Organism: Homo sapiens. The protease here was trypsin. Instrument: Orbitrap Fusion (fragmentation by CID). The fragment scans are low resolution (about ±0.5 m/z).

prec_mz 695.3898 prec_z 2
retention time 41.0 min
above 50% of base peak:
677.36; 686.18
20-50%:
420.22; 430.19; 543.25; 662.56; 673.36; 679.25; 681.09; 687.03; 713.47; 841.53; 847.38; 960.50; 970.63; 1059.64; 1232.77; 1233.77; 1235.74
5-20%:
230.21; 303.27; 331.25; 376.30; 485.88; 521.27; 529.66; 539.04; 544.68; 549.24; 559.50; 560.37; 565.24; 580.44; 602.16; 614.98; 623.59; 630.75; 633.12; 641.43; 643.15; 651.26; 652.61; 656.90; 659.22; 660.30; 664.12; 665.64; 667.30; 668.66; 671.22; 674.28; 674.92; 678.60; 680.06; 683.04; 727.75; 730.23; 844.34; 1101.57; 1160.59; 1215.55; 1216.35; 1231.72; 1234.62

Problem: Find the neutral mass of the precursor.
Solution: 1388.765 Da, which is the difference m/z − 1.00728 multiplied by 2.

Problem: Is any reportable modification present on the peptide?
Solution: Yes, the peptide has a TMT 6/10/11-plex tag on the N-terminus and acetylation on K4.

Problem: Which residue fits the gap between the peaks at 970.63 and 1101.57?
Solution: The gap is 130.94, which matches methionine (M), residue mass 131.04.

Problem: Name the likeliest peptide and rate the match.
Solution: [TMT6plex]-TVLK[Acetyl]QEMNR
Confidence in the match: confident
Also possible: nothing close

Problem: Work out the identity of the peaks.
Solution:
- 303.27: a1
- 331.25: b1
- 420.22: y3
- 430.19: b2
- 485.88: b6^2
- 543.25: b3
- 549.24: y4
- 677.36: y5
- 686.18: prec-H2O^2
- 713.47: b4
- 841.53: b5
- 847.38: y6
- 960.50: y7
- 970.63: b6
- 1059.64: y8
- 1101.57: b7
- 1215.55: b8
- 1216.35: b8 iso1

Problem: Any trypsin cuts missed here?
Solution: Zero missed sites.